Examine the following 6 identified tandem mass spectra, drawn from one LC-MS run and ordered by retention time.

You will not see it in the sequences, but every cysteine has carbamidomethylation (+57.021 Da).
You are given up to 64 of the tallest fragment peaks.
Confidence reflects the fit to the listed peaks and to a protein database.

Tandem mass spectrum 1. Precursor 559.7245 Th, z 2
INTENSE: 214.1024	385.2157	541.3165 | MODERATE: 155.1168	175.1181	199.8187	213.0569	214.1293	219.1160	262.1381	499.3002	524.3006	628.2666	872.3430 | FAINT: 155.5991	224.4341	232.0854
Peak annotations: y2 at 262.1381, y6 at 628.2666, y8 at 872.3430, a2 at 219.1160
Peptide candidates:
* M[Oxidation]VDEHGGDDK (probable)

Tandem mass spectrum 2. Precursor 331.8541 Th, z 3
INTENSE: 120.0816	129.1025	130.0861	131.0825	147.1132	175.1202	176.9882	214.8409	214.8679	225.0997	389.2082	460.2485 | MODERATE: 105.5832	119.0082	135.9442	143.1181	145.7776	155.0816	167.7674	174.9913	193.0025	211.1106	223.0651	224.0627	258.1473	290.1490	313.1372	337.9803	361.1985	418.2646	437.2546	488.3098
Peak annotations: y1 at 175.1202, y2 at 290.1490, y3 at 389.2082, y4 at 460.2485, b2 at 225.0997
Peptide candidates:
* SHPIVAVDR (secure)

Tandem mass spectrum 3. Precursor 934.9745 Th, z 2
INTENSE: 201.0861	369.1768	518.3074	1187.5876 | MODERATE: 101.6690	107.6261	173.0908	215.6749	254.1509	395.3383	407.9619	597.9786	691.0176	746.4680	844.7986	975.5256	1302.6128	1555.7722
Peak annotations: y4 at 518.3074, y8 at 975.5256, y10 at 1187.5876, y11 at 1302.6128, y14 at 1555.7722, b2 at 201.0861, a2 at 173.0908, PGVD internal at 369.1768
Peptide candidates:
* AELPGVDPDKDVDIMVR (probable)

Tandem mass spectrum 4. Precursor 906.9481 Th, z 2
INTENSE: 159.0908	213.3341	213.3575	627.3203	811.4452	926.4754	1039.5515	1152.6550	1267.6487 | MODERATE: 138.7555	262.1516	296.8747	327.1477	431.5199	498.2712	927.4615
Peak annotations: y2 at 262.1516, y4 at 498.2712, y5 at 627.3203, y7 at 811.4452, y8 at 926.4754, y9 at 1039.5515, y10 at 1152.6550, y11 at 1267.6487, b3-H2O at 327.1477, imm W at 159.0908
Peptide candidates:
* WSANSDLIDAIEHVSR (secure)

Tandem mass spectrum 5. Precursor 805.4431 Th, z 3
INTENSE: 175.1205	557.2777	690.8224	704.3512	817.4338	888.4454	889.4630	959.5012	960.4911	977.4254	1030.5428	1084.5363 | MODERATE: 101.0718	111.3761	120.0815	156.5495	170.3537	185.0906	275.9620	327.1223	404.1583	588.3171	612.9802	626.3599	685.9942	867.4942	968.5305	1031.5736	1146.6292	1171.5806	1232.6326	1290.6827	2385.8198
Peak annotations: y1 at 175.1205, y5 at 557.2777, y6 at 704.3512, y7 at 817.4338, y9 at 959.5012, y10 at 1030.5428, y12 at 1232.6326, b5 at 626.3599, b7 at 867.4942, imm Q at 101.0718, imm F at 120.0815
Peptide candidates:
* VRLEQLQTLTTTAAALFGTSHR (probable)

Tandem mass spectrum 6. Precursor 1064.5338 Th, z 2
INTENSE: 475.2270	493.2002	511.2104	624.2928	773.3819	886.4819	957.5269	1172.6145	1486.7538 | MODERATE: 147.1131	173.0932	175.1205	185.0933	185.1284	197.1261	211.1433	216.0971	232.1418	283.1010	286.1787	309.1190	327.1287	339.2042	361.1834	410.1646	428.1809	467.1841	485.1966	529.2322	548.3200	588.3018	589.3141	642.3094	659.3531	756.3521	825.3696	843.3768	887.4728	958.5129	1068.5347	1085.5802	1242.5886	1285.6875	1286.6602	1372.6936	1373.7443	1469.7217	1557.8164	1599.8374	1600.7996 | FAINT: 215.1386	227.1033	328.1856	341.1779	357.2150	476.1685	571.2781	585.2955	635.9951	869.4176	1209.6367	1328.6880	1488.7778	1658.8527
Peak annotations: y1 at 175.1205, y2 at 232.1418, y3 at 361.1834, y4 at 475.2270, y5 at 588.3018, y6 at 659.3531, y7 at 773.3819, y8 at 886.4819, y9 at 957.5269, y10 at 1085.5802, y11 at 1172.6145, y12 at 1285.6875, y13 at 1372.6936, y14 at 1486.7538, y15 at 1599.8374, y18++ at 958.5129, b3 at 327.1287, b4 at 428.1809, b5 at 529.2322, b6 at 642.3094, b7 at 756.3521, b8 at 843.3768, b12 at 1242.5886, b14 at 1469.7217, y5-NH3 at 571.2781, y10-NH3 at 1068.5347, b3-H2O at 309.1190, b4-H2O at 410.1646, b5-H2O at 511.2104, b6-H2O at 624.2928, b8-H2O at 825.3696, a2 at 185.0933, AL internal at 185.1284, TL internal at 215.1386, TN internal at 216.0971
Peptide candidates:
* [Gln->pyro-Glu]-QTNTTLNSLSQALNALNEGR (secure)

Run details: Sampled organism(s): Mycobacterium tuberculosis. Proteogenomic and multi-omics characterisation of Mycobacterium tuberculosis strain RUS_B0, a representative of the Beijing B0/W148 cluster, compared with reference strain H37Rv. Label-free proteomics of cultured cells was combined with genome and RNA-seq data to find expression differences, correct gene start sites and identify new genes; the H37Rv proteome came from a separate dataset. Sample conditions: material: cells; medium: Middlebrook 7H9 with OADC; extract: whole-cell lysate, in-gel trypsin digest. Digestion enzyme: trypsin. Instrument for these spectra: Q Exactive.